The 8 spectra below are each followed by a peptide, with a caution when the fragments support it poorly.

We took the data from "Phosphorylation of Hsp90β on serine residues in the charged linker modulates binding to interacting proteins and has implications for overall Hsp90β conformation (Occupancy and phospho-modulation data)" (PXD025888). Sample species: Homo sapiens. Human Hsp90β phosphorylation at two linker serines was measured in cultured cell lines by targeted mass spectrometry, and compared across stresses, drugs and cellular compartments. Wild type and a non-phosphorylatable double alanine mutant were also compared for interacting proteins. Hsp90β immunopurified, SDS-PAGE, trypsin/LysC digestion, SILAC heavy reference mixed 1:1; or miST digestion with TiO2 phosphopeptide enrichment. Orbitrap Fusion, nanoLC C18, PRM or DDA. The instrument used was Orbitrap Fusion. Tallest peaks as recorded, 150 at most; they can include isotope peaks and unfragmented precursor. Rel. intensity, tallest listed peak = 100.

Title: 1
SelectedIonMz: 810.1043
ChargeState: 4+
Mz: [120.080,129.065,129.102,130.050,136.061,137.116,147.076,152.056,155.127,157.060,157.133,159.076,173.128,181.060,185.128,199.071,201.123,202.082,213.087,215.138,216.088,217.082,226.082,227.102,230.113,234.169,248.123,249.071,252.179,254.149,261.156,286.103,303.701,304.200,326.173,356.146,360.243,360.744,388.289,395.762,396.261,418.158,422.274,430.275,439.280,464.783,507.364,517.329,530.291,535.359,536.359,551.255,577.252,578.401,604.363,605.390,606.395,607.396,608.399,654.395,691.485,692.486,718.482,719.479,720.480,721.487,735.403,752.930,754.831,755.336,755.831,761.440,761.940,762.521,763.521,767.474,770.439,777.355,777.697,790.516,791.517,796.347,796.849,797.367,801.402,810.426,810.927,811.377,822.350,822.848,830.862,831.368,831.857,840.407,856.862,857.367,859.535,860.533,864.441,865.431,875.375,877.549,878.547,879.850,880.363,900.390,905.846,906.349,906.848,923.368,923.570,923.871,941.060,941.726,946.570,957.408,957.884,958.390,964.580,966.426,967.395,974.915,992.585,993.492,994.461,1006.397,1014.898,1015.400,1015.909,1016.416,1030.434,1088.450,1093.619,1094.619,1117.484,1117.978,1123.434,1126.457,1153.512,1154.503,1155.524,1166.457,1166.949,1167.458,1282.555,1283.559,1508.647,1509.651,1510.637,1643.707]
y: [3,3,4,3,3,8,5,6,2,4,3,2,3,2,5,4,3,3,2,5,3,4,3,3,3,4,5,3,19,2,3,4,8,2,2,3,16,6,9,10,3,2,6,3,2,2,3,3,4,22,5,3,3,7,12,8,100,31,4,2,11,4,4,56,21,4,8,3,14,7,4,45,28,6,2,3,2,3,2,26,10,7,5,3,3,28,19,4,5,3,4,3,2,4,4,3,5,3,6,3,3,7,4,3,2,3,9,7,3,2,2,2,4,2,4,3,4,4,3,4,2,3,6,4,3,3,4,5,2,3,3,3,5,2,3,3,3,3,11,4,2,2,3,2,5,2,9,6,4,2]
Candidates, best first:
1. R(+10.01)LAALALASSENSSS(+79.97)T(+79.97)PEEC(+57.02)EEMSEK(+8.01)PK(+8.01)	55%
2. R(+10.01)LAALALASSENS(+79.97)SST(+79.97)PEEC(+57.02)EEMSEK(+8.01)PK(+8.01)	20%
3. R(+10.01)LAALALASSENSS(+79.97)ST(+79.97)PEEC(+57.02)EEMSEK(+8.01)PK(+8.01)	15%
Same sequence; the site is what is uncertain.
Fragment annotation for the leading candidate:
m/z 606.395: b(6)
m/z 719.479: b(7)
m/z 607.396: b(6) M+1
m/z 790.516: b(8)
m/z 535.359: b(5)
m/z 720.480: b(7) M+1
m/z 252.179: y(2)
m/z 360.243: b(7)^2+
m/z 754.831: y(12)^2+
m/z 604.363: y(5)
m/z 1153.512: y(9)
m/z 691.485: a(7)
m/z 791.517: b(8) M+1
m/z 395.762: b(8)^2+
m/z 1508.647: y(12)
m/z 388.289: y(3)
m/z 735.403: y(6)
m/z 303.701: b(6)^2+
m/z 137.116: y(1)-H2O
m/z 755.336: y(12)^2+ M+1
m/z 877.549: b(9)
m/z 578.401: a(6)
m/z 796.347: y(13)-H3PO4^2+
m/z 762.521: a(8)
m/z 422.274: b(4)
m/z 360.744: b(7)^2+ M+1
m/z 1509.651: y(12) M+1
m/z 864.441: y(7)
m/z 1093.619: b(11)
m/z 859.535: b(9)-H2O
m/z 536.359: b(5) M+1
m/z 1282.555: y(10)
m/z 796.849: y(13)-H3PO4^2+ M+1
m/z 185.128: internal LA
m/z 692.486: a(7) M+1
m/z 993.492: y(8)
m/z 1154.503: y(9) M+1
m/z 217.082: internal SE
m/z 234.169: y(2)-H2O
m/z 946.570: b(10)-H2O
m/z 608.399: b(6) M+2
m/z 721.487: b(7) M+2
m/z 878.547: b(9) M+1
m/z 856.862: b(16)-NH3^2+
m/z 199.071: internal SE-H2O
m/z 1510.637: y(12) M+2
m/z 755.831: y(12)^2+ M+2
m/z 964.580: b(10)
m/z 202.082: internal NS
m/z 865.431: y(7) M+1
m/z 430.275: b(9)-H2O^2+
m/z 517.329: y(4)
m/z 356.146: internal PEE
m/z 227.102: internal PE
m/z 857.367: b(16)-NH3^2+ M+1
m/z 396.261: b(8)^2+ M+1
m/z 157.133: internal LA-CO
m/z 507.364: a(5)
m/z 860.533: b(9)-H2O M+1
m/z 879.850: y(14)-H3PO4^2+
m/z 1283.559: y(10) M+1
m/z 159.076: internal AS
m/z 155.127: y(1)
m/z 763.521: a(8) M+1
m/z 304.200: b(6)^2+ M+1
m/z 418.158: internal SSEN
m/z 880.363: y(14)-H3PO4^2+ M+1
m/z 439.280: b(9)^2+
m/z 1094.619: b(11) M+1
m/z 1155.524: y(9) M+2
m/z 923.368: y(15)-H3PO4^2+
m/z 923.871: y(15)-H3PO4^2+ M+1

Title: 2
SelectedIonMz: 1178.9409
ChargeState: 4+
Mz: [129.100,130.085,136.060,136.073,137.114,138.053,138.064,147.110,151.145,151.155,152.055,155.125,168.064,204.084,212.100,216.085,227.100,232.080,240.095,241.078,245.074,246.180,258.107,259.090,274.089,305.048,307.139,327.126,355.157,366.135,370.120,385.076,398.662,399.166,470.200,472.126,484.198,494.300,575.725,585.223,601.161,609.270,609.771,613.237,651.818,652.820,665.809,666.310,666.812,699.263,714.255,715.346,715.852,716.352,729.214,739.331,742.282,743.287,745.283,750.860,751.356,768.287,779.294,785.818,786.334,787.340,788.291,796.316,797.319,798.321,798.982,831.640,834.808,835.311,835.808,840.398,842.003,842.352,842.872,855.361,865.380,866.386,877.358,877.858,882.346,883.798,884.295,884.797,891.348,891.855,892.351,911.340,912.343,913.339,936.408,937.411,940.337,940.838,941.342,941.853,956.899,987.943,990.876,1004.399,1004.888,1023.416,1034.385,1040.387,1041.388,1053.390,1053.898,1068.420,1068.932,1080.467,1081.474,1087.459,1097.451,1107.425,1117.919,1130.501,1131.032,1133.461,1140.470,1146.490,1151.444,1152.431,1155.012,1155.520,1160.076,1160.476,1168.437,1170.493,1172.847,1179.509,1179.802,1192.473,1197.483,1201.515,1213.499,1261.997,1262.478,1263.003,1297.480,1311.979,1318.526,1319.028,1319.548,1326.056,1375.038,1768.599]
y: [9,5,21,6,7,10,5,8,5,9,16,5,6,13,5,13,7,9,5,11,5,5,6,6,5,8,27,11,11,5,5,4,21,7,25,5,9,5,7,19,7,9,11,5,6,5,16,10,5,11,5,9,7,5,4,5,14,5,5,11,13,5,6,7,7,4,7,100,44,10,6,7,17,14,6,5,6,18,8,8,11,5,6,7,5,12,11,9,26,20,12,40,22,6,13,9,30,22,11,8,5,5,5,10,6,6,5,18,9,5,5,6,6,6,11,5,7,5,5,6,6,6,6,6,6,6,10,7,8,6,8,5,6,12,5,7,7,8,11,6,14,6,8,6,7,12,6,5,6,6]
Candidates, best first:
1. SETQHRGS(+79.97)APHS(+79.97)ESDLPEQEEEILGS(+79.97)DDDEQEDPNDYC(+57.02)K	30%
2. S(+79.97)ETQHRGSAPHS(+79.97)ESDLPEQEEEILGS(+79.97)DDDEQEDPNDYC(+57.02)K	25%
3. SETQHRGS(+79.97)APHSES(+79.97)DLPEQEEEILGS(+79.97)DDDEQEDPNDYC(+57.02)K	10%
4. S(+79.97)ETQHRGSAPHSES(+79.97)DLPEQEEEILGS(+79.97)DDDEQEDPNDYC(+57.02)K	10%
Same sequence; the site is what is uncertain.
Fragment annotation for the leading candidate:
m/z 796.316: y(6)
m/z 797.319: y(6) M+1
m/z 911.340: y(7)
m/z 940.337: b(16)^2+
m/z 307.139: y(2)
m/z 891.348: b(16)-H3PO4^2+
m/z 470.200: y(3)
m/z 912.343: y(7) M+1
m/z 940.838: b(16)^2+ M+1
m/z 398.662: y(6)^2+
m/z 891.855: b(16)-H3PO4^2+ M+1
m/z 585.223: y(4)
m/z 1040.387: y(8)
m/z 834.808: b(15)-H3PO4^2+
m/z 742.282: internal PEQEEE
m/z 835.311: b(15)-H3PO4^2+ M+1
m/z 1262.478: b(22)-H3PO4^2+ M+1
m/z 936.408: b(9)-H3PO4
m/z 883.798: b(15)^2+
m/z 892.351: b(16)-H3PO4^2+ M+2
m/z 1319.028: b(23)-H3PO4^2+ M+1
m/z 884.295: b(15)^2+ M+1
m/z 699.263: y(5)
m/z 355.157: internal PEQ
m/z 941.342: b(16)^2+ M+2
m/z 241.078: internal EE-H2O
m/z 865.380: b(8)-H3PO4
m/z 327.126: internal DPN
m/z 1004.399: b(18)-H3PO4^2+
m/z 798.321: y(6) M+2
m/z 1041.388: y(8) M+1
m/z 129.100: y(1)-H2O
m/z 937.411: b(9)-H3PO4 M+1
m/z 484.198: internal PEQE
m/z 884.797: b(15)^2+ M+2
m/z 147.110: y(1)
m/z 941.853: b(16)^2+ M+3
m/z 1297.480: y(10)
m/z 1168.437: y(9)
m/z 1318.526: b(23)-H3PO4^2+
m/z 227.100: internal PE
m/z 788.291: b(20)^3+
m/z 399.166: y(6)^2+ M+1
m/z 1004.888: b(18)-H3PO4^2+ M+1
m/z 258.107: internal EQ
m/z 259.090: internal EE
m/z 136.073: Imm-Y
m/z 913.339: y(7) M+2
m/z 1768.599: y(15)-H3PO4
m/z 1068.932: b(19)-H3PO4^2+ M+1
m/z 835.808: b(15)-H3PO4^2+ M+2
m/z 1319.548: b(23)-H3PO4^2+ M+2
m/z 779.294: y(6)-NH3
m/z 1068.420: b(19)-H3PO4^2+
m/z 1261.997: b(22)-H3PO4^2+
m/z 743.287: internal PEQEEE M+1
m/z 866.386: b(8)-H3PO4 M+1
m/z 212.100: internal PN
m/z 1053.390: b(18)^2+
m/z 240.095: internal EQ-H2O
m/z 1034.385: b(9)
m/z 739.331: b(6)
m/z 130.085: y(1)-NH3
m/z 1053.898: b(18)^2+ M+1
m/z 613.237: internal PEQEE
m/z 245.074: internal DE
m/z 745.283: b(19)^3+

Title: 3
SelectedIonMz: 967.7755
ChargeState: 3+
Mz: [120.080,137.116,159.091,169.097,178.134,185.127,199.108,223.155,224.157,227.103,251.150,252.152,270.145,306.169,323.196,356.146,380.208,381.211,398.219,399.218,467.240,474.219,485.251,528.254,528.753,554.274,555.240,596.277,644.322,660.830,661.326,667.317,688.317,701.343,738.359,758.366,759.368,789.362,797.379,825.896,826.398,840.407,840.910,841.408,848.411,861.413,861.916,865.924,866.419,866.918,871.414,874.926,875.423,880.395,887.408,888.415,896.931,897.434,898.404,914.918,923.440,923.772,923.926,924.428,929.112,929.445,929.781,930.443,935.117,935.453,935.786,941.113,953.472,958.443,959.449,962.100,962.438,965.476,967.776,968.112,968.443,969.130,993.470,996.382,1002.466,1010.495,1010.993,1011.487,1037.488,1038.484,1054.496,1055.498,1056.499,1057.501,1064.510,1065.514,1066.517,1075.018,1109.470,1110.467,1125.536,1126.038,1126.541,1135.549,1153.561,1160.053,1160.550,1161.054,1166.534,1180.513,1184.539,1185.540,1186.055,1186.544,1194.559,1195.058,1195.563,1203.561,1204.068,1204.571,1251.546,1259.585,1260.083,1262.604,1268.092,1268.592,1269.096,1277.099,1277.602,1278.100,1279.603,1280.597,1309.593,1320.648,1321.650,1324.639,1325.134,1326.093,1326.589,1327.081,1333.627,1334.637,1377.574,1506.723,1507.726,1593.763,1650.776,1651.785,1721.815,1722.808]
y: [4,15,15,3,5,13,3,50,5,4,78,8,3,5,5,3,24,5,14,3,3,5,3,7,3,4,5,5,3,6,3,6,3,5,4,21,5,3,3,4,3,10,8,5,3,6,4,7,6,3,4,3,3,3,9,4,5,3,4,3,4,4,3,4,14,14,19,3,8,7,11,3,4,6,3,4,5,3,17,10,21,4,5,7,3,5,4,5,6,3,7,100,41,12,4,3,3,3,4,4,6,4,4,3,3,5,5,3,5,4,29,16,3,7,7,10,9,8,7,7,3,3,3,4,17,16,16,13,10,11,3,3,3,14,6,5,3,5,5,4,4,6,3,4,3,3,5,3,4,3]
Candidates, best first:
1. HLFSS(+79.97)TENLAAGSWK(+8.01)EPAEGGGLSSDR(+10.01)	90%
2. HLFSST(+79.97)ENLAAGSWK(+8.01)EPAEGGGLSSDR(+10.01)	10%
Same sequence; the site is what is uncertain.
Fragment annotation for the leading candidate:
m/z 1055.498: y(11)
m/z 251.150: b(2)
m/z 223.155: a(2)
m/z 1056.499: y(11) M+1
m/z 1184.539: y(12)
m/z 380.208: b(3)-H2O
m/z 968.443: p^3+ M+2
m/z 758.366: y(8)
m/z 967.776: p^3+
m/z 1185.540: y(12) M+1
m/z 159.091: Imm-W
m/z 398.219: b(3)
m/z 1320.648: y(13)
m/z 1277.099: y(25)-H3PO4^2+
m/z 185.127: y(1)
m/z 1057.501: y(11) M+2
m/z 1278.100: y(25)-H3PO4^2+ M+2
m/z 935.786: p-H3PO4^3+ M+2
m/z 1277.602: y(25)-H3PO4^2+ M+1
m/z 968.112: p^3+ M+1
m/z 887.408: y(9)
m/z 1203.561: y(24)-H3PO4^2+
m/z 252.152: b(2) M+1
m/z 935.117: p-H3PO4^3+
m/z 1186.544: y(12) M+2
m/z 935.453: p-H3PO4^3+ M+1
m/z 528.254: y(11)^2+
m/z 1204.571: y(24)-H3PO4^2+ M+2
m/z 1204.068: y(24)-H3PO4^2+ M+1
m/z 996.382: b(8)
m/z 1321.650: y(13) M+1
m/z 958.443: y(10)
m/z 1125.536: y(22)^2+
m/z 660.830: y(13)^2+
m/z 1037.488: y(11)-H2O
m/z 861.413: y(17)^2+
m/z 1160.053: y(23)-H3PO4^2+
m/z 381.211: b(3)-H2O M+1
m/z 224.157: a(2) M+1
m/z 1160.550: y(23)-H3PO4^2+ M+1
m/z 1010.495: y(20)^2+
m/z 759.368: y(8) M+1
m/z 1326.589: y(25)^2+ M+1
m/z 962.438: p-NH3^3+ M+1
m/z 1650.776: y(16)
m/z 701.343: y(7)
m/z 555.240: b(9)^2+
m/z 323.196: internal WK(+8.01)
m/z 896.931: y(18)^2+
m/z 1166.534: y(12)-H2O
m/z 1326.093: y(25)^2+
m/z 474.219: y(4)
m/z 1011.487: y(20)^2+ M+2
m/z 1327.081: y(25)^2+ M+2
m/z 1333.627: y(26)-H3PO4^2+
m/z 1109.470: b(9)
m/z 953.472: y(19)^2+
m/z 825.896: y(16)^2+
m/z 227.103: internal EP
m/z 1126.541: y(22)^2+ M+2
m/z 924.428: b(16)^2+ M+1
m/z 1506.723: y(14)
m/z 861.916: y(17)^2+ M+1
m/z 1721.815: y(17)
m/z 1180.513: b(10)
m/z 554.274: b(5)-H3PO4
m/z 1010.993: y(20)^2+ M+1
m/z 898.404: b(8)-H3PO4
m/z 1126.038: y(22)^2+ M+1
m/z 1110.467: b(9) M+1
m/z 888.415: y(9) M+1
m/z 962.100: p-NH3^3+
m/z 120.080: Imm-F
m/z 169.097: internal PA
m/z 923.926: b(16)^2+
m/z 1161.054: y(23)-H3PO4^2+ M+2
m/z 875.423: b(16)-H3PO4^2+ M+1
m/z 661.326: y(13)^2+ M+1
m/z 1507.726: y(14) M+1
m/z 826.398: y(16)^2+ M+1
m/z 1251.546: b(11)
m/z 467.240: b(4)-H2O
m/z 485.251: b(4)
m/z 1651.785: y(16) M+1
m/z 1593.763: y(15)
m/z 528.753: y(11)^2+ M+1
m/z 897.434: y(18)^2+ M+1
m/z 1377.574: b(13)-H2O
m/z 399.218: b(3) M+1
m/z 797.379: y(15)^2+
m/z 874.926: b(16)-H3PO4^2+
m/z 959.449: y(10) M+1
m/z 1038.484: y(11)-H2O M+1
m/z 1075.018: y(21)^2+
m/z 644.322: y(6)
m/z 199.108: internal EP-CO
m/z 1153.561: b(11)-H3PO4
m/z 914.918: b(16)-H2O^2+
m/z 1722.808: y(17) M+1

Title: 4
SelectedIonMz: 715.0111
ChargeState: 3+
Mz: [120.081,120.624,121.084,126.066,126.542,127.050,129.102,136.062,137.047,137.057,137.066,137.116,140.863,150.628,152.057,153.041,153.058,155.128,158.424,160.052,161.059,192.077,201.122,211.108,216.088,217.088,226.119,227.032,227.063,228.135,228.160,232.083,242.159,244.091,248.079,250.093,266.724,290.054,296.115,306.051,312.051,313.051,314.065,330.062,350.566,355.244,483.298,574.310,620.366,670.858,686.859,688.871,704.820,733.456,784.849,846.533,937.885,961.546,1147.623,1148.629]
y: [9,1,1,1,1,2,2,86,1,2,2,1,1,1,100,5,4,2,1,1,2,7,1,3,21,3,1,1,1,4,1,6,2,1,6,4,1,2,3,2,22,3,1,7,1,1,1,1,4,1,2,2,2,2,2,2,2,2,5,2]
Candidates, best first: no confident match

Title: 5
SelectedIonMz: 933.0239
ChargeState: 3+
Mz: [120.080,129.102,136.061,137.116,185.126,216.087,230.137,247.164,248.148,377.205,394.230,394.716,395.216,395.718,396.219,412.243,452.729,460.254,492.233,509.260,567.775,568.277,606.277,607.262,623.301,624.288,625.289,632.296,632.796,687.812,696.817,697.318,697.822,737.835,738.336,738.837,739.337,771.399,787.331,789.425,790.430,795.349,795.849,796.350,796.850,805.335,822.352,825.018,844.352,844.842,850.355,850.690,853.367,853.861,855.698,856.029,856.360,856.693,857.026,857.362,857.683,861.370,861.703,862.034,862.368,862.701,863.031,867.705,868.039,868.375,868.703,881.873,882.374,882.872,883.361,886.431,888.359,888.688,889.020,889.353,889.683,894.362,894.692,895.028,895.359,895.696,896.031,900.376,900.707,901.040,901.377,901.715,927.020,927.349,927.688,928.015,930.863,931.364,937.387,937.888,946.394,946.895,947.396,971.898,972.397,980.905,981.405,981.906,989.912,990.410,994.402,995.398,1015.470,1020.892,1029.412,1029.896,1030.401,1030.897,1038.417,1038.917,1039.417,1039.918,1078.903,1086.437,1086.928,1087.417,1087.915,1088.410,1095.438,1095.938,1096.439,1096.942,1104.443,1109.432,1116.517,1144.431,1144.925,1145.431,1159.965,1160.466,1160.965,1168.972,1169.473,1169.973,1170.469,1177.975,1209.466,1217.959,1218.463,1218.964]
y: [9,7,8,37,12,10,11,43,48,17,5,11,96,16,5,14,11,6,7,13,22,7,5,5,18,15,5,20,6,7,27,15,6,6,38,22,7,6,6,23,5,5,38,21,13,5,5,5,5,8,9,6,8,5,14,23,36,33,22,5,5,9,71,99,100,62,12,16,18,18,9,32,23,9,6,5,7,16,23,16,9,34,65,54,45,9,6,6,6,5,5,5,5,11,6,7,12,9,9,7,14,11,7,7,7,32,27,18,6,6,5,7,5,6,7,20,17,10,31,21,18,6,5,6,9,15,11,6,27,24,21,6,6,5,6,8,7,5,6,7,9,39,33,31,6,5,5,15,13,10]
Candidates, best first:
1. QK(+8.01)FNDS(+79.97)EGDDT(+79.97)EETEDYR(+10.01)QFR(+10.01)	99%
Fragment annotation:
m/z 395.216: y(5)^2+
m/z 248.148: b(2)-NH3
m/z 247.164: b(2)-H2O
m/z 795.849: y(12)-H3PO4^2+
m/z 738.336: y(11)-H3PO4^2+
m/z 881.873: y(14)-H3PO4^2+
m/z 696.817: y(10)^2+
m/z 789.425: y(5)
m/z 882.374: y(14)-H3PO4^2+ M+1
m/z 567.775: y(8)^2+
m/z 738.837: y(11)-H3PO4^2+ M+1
m/z 796.350: y(12)-H3PO4^2+ M+1
m/z 632.296: y(9)^2+
m/z 1029.896: y(16)-H3PO4^2+
m/z 623.301: b(5)-H2O
m/z 1030.401: y(16)-H3PO4^2+ M+1
m/z 395.718: y(5)^2+ M+1
m/z 624.288: b(5)-NH3
m/z 1217.959: y(19)-H3PO4^2+
m/z 1087.417: y(17)-H3PO4^2+
m/z 697.318: y(10)^2+ M+1
m/z 946.394: y(15)-H3PO4^2+
m/z 412.243: b(3)
m/z 796.850: y(12)-H3PO4^2+ M+2
m/z 1218.463: y(19)-H3PO4^2+ M+1
m/z 509.260: b(4)-NH3
m/z 930.863: y(14)^2+
m/z 185.126: y(1)
m/z 946.895: y(15)-H3PO4^2+ M+1
m/z 927.349: p-NH3^3+
m/z 1087.915: y(17)-H3PO4^2+ M+1
m/z 452.729: y(6)^2+
m/z 1218.964: y(19)-H3PO4^2+ M+2
m/z 1030.897: y(16)-H3PO4^2+ M+2
m/z 882.872: y(14)-H3PO4^2+ M+2
m/z 931.364: y(14)^2+ M+1
m/z 120.080: Imm-F
m/z 1144.431: y(18)-H3PO4^2+
m/z 844.842: y(12)^2+
m/z 853.367: y(13)-H3PO4^2+
m/z 739.337: y(11)-H3PO4^2+ M+2
m/z 928.015: p-NH3^3+ M+2
m/z 947.396: y(15)-H3PO4^2+ M+2
m/z 1144.925: y(18)-H3PO4^2+ M+1
m/z 687.812: y(10)-H2O^2+
m/z 568.277: y(8)^2+ M+1
m/z 787.331: y(11)^2+
m/z 927.688: p-NH3^3+ M+1
m/z 632.796: y(9)^2+ M+1
m/z 460.254: y(3)
m/z 1088.410: y(17)-H3PO4^2+ M+2
m/z 883.361: y(14)-H3PO4^2+ M+3
m/z 697.822: y(10)^2+ M+2
m/z 394.230: b(3)-H2O
m/z 1145.431: y(18)-H3PO4^2+ M+2
m/z 853.861: y(13)-H3PO4^2+ M+1
m/z 396.219: y(5)^2+ M+2
m/z 927.020: p-H2O^3+
m/z 790.430: y(5) M+1
m/z 625.289: b(5)-NH3 M+1

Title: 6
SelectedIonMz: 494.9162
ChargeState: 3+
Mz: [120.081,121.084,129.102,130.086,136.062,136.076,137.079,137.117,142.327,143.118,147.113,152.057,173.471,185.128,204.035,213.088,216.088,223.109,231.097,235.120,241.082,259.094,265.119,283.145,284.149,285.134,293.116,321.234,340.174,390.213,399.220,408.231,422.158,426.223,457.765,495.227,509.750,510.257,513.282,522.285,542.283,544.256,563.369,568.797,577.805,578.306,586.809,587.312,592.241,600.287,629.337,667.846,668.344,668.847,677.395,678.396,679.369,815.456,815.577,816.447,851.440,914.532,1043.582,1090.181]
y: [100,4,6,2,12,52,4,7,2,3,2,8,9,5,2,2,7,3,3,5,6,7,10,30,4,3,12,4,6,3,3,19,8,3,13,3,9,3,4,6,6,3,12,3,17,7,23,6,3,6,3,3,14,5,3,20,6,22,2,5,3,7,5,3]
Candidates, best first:
1. FYEEVHDLER(+10.01)K(+8.01)	99%
Fragment annotation:
m/z 120.081: Imm-F
m/z 136.076: Imm-Y
m/z 283.145: a(2)
m/z 586.809: y(9)^2+
m/z 815.456: y(6)
m/z 678.396: y(5)
m/z 408.231: y(6)^2+
m/z 577.805: y(9)-H2O^2+
m/z 668.344: y(10)^2+
m/z 457.765: y(7)^2+
m/z 293.116: internal YE
m/z 563.369: y(4)
m/z 265.119: internal YE-CO
m/z 422.158: internal YEE
m/z 259.094: internal EE
m/z 137.117: y(1)-H2O
m/z 578.306: y(9)-H2O^2+ M+1
m/z 914.532: y(7)
m/z 587.312: y(9)^2+ M+1
m/z 522.285: y(8)^2+
m/z 241.082: internal EE-H2O
m/z 668.847: y(10)^2+ M+1
m/z 1043.582: y(8)
m/z 816.447: y(6) M+1
m/z 513.282: y(8)-H2O^2+
m/z 121.084: Imm-F M+1
m/z 321.234: y(2)
m/z 137.079: Imm-Y M+1
m/z 284.149: a(2) M+1
m/z 231.097: internal EE-CO
m/z 399.220: y(6)-H2O^2+
m/z 495.227: internal EEVH

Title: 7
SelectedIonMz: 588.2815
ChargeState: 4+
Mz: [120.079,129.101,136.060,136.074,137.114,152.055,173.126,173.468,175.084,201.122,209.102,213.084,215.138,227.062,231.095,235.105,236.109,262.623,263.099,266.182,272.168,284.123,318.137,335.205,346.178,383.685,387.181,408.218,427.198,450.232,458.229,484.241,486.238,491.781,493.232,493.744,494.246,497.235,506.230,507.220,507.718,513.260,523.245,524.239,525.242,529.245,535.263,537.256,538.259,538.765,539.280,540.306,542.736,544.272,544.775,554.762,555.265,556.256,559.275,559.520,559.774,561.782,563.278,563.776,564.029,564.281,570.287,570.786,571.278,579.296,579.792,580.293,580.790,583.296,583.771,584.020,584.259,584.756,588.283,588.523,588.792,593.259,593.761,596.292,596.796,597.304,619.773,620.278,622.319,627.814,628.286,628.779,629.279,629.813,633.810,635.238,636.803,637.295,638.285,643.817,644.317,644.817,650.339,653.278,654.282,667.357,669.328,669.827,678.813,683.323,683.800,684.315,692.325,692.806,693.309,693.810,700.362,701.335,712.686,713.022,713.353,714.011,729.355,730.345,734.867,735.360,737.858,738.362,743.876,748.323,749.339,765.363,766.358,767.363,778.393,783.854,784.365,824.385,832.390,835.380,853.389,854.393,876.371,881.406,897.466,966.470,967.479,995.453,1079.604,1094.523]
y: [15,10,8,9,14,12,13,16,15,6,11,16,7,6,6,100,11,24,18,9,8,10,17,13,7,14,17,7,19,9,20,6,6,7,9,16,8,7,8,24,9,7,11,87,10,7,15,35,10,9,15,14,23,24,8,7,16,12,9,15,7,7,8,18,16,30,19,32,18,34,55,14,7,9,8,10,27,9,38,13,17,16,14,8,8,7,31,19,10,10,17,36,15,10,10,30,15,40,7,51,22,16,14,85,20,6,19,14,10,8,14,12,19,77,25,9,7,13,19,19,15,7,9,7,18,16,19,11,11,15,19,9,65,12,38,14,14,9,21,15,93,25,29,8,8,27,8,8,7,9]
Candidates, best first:
1. R(+10.01)VS(+79.97)SDLQHATAQLSLEHR(+10.01)DS	75%
2. R(+10.01)VSS(+79.97)DLQHATAQLSLEHR(+10.01)DS	20%
Same sequence; the site is what is uncertain.
Fragment annotation for the leading candidate:
m/z 853.389: y(7)
m/z 524.239: y(4)
m/z 653.278: y(5)
m/z 692.806: b(12)^2+
m/z 766.358: y(6)
m/z 579.792: b(11)-H3PO4^2+
m/z 643.817: b(12)-H3PO4^2+
m/z 778.393: b(7)-H3PO4
m/z 628.779: b(11)^2+
m/z 537.256: b(5)-H3PO4
m/z 619.773: b(11)-H2O^2+
m/z 564.281: p-H3PO4^4+ M+2
m/z 635.238: b(5)
m/z 876.371: b(7)
m/z 966.470: y(8)
m/z 584.259: b(10)-H2O^2+
m/z 693.309: b(12)^2+ M+1
m/z 854.393: y(7) M+1
m/z 262.623: y(4)^2+
m/z 544.272: b(10)-H3PO4^2+
m/z 507.220: b(8)^2+
m/z 542.736: b(9)^2+
m/z 644.317: b(12)-H3PO4^2+ M+1
m/z 654.282: y(5) M+1
m/z 458.229: b(8)-H3PO4^2+
m/z 749.339: b(13)^2+
m/z 669.328: y(12)^2+
m/z 620.278: b(11)-H2O^2+ M+1
m/z 427.198: y(7)^2+
m/z 737.858: y(13)^2+
m/z 563.776: p-H3PO4^4+
m/z 318.137: y(5)-H2O^2+
m/z 387.181: y(3)
m/z 564.029: p-H3PO4^4+ M+1
m/z 644.817: b(12)-H3PO4^2+ M+2
m/z 493.744: b(9)-H3PO4^2+
m/z 593.259: b(10)^2+
m/z 835.380: y(7)-H2O
m/z 629.279: b(11)^2+ M+1
m/z 748.323: b(6)
m/z 683.800: b(12)-H2O^2+
m/z 580.293: b(11)-H3PO4^2+ M+1
m/z 784.365: b(14)-H2O^2+ M+1
m/z 593.761: b(10)^2+ M+1
m/z 783.854: b(14)-H2O^2+
m/z 650.339: b(6)-H3PO4
m/z 669.827: y(12)^2+ M+1
m/z 383.685: y(6)^2+
m/z 173.126: internal LS-CO
m/z 335.205: b(3)-H3PO4
m/z 767.363: y(6) M+1
m/z 738.362: y(13)^2+ M+1
m/z 209.102: internal HA
m/z 743.876: b(14)-H3PO4^2+
m/z 525.242: y(4) M+1
m/z 538.259: b(5)-H3PO4 M+1
m/z 584.020: p-NH3^4+
m/z 633.810: y(11)^2+
m/z 729.355: y(13)-NH3^2+
m/z 266.182: b(2)
m/z 1094.523: y(9)
m/z 693.810: b(12)^2+ M+2
m/z 583.296: y(10)^2+
m/z 584.756: b(10)-H2O^2+ M+1
m/z 507.718: b(8)^2+ M+1
m/z 494.246: b(9)-H3PO4^2+ M+1
m/z 967.479: y(8) M+1
m/z 544.775: b(10)-H3PO4^2+ M+1
m/z 506.230: y(4)-H2O
m/z 583.771: p-H2O^4+
m/z 580.790: b(11)-H3PO4^2+ M+2
m/z 700.362: b(13)-H3PO4^2+
m/z 201.122: internal LS

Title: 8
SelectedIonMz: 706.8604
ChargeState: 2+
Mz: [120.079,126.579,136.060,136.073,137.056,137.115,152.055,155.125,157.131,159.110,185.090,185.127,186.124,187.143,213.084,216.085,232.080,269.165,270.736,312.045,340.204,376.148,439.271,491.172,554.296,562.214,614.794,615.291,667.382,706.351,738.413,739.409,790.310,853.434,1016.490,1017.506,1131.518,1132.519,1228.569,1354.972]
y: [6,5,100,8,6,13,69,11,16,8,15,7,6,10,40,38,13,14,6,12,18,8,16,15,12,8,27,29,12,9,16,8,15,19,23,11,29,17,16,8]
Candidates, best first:
1. LAPDYDALDVANK(+8.01)	99%
Fragment annotation:
m/z 615.291: y(11)^2+ M+1
m/z 1131.518: y(10)
m/z 614.794: y(11)^2+
m/z 1016.490: y(9)
m/z 853.434: y(8)
m/z 340.204: y(3)
m/z 1132.519: y(10) M+1
m/z 1228.569: y(11)
m/z 439.271: y(4)
m/z 738.413: y(7)
m/z 157.131: a(2)
m/z 491.172: internal PDYD
m/z 269.165: y(2)
m/z 137.115: y(1)-H2O
m/z 667.382: y(6)
m/z 554.296: y(5)
m/z 1017.506: y(9) M+1
m/z 155.125: y(1)
m/z 376.148: internal PDY
m/z 739.409: y(7) M+1
m/z 562.214: internal PDYDA
m/z 136.073: Imm-Y
m/z 185.127: b(2)